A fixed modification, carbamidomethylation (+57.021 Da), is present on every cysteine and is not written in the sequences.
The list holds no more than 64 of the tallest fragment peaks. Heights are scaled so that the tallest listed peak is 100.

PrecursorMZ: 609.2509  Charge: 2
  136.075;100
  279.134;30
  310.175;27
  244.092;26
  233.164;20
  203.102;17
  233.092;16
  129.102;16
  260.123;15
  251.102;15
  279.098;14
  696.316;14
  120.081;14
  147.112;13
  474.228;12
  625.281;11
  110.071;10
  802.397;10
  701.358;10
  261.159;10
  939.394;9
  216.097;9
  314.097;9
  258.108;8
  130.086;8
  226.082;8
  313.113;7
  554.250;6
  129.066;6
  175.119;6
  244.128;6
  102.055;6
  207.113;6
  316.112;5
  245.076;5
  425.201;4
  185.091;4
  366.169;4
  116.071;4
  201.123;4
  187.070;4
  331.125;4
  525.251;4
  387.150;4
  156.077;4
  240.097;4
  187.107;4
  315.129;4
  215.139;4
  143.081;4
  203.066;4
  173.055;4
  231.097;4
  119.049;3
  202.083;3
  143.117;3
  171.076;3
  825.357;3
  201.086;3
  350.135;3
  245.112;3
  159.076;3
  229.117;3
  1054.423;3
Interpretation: YDNEAAEDYK - 99%
Mods: none | Monoisotopic mass: 1216.4884 Da | Cleavages seen: 9 of 9 | From protein: GTPase-activating protein (DASC09_027730, A0AAV5QKQ3)
What each peak is:
102.055 → imm E
129.102 → y1-H2O+
130.086 → y1-NH3+
136.075 → imm Y
147.112 → y1+
251.102 → a2+
279.098 → b2+
310.175 → y2+
315.129 → internal-NEA
316.112 → internal-AED
387.150 → internal-AAED
425.201 → y3+
554.250 → y4+
625.281 → y5+
696.316 → y6+
825.357 → y7+
939.394 → y8+
1054.423 → y9+

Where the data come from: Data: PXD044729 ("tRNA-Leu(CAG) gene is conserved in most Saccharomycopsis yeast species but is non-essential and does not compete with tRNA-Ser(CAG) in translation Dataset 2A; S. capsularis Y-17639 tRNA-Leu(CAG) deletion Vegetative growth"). Sample origin: Saccharomycopsis capsularis. The study asks whether the conserved tRNA-Leu(CAG) gene in Saccharomycopsis yeasts, which translate CUG as serine, contributes to leucine translation at CUG codons. This dataset covers proteomics of an S. capsularis strain with the single tRNA-Leu(CAG) gene deleted, grown vegetatively, to check the amino acid identity at CUG sites. Cells from YPD agar (3 days, 25°C) lysed and digested with LysC/trypsin using the Preomics iST kit (whole lysate or iST fractionation); C18 nanoLC with an ACN gradient; Q Exactive data-dependent top-12 HCD acquisition. Sample conditions: strain: NRRL Y-17639; genotype: tRNA-Leu(CAG) deletion; material: cells; medium: YPD agar; time: 3 days vegetative growth. The digesting enzyme was trypsin. Tandem mass spectra were obtained on Q Exactive. Fragments with a clear isotope pattern were recalculated as singly charged ions.